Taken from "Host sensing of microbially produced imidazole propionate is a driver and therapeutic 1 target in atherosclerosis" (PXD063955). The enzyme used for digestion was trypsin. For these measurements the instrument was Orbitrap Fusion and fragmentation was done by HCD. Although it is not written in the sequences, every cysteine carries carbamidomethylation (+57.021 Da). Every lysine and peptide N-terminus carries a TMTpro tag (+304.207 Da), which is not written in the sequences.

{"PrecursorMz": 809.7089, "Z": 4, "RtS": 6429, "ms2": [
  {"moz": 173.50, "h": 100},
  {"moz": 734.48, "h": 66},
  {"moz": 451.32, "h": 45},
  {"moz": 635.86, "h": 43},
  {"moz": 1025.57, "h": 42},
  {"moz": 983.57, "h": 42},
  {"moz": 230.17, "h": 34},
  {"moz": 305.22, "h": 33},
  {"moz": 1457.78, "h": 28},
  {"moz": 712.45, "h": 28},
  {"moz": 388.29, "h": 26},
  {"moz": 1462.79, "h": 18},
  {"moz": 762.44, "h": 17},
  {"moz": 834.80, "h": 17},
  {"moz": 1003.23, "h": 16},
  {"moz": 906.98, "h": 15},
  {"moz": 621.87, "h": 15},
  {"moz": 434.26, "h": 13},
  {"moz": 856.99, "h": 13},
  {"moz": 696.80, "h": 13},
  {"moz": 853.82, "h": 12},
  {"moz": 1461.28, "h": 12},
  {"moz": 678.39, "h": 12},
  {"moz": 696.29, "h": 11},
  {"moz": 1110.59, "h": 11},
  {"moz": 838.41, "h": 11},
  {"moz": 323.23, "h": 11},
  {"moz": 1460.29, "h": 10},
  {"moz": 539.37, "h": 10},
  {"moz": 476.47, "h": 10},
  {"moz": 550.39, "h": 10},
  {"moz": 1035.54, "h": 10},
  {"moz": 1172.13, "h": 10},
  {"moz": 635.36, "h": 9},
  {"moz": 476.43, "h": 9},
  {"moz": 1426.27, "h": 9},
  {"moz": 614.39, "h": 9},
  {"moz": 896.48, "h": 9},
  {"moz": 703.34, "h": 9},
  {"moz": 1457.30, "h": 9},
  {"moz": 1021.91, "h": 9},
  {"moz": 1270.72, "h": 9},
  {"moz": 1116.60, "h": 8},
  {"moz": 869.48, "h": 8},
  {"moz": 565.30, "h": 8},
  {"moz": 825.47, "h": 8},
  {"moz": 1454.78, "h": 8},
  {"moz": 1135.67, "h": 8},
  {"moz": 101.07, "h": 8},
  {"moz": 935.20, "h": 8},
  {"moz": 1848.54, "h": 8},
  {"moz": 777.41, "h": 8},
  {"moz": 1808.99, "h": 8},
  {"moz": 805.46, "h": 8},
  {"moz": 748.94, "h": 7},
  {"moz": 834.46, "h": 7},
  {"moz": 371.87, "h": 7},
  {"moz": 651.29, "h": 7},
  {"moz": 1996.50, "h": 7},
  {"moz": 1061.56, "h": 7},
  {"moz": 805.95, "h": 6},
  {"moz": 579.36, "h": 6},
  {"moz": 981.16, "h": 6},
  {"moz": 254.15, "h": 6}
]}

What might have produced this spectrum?
EMLCKPGVSSDGAEKPSVK
Confidence in the match: near certain

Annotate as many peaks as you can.
254.15: internal PGV, 305.22: cleaved tag, 434.26: b1, 451.32: y1, 550.39: y2, 565.30: b2, 635.86: b5²⁺, 678.39: b3, 712.45: y8²⁺, 734.48: y4, 762.44: b8²⁺, 805.46: prec-NH3⁴⁺, 805.95: b9²⁺, 834.80: b15³⁺, 838.41: b4, 856.99: y11²⁺, 906.98: b11²⁺, 983.57: y14²⁺, 1035.54: b14²⁺, 1270.72: b5

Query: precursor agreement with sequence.
The theoretical m/z is 809.7097, which gives an error of -1.0 ppm.

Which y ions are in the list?
y1, y2, y4, y8, y11 and y14.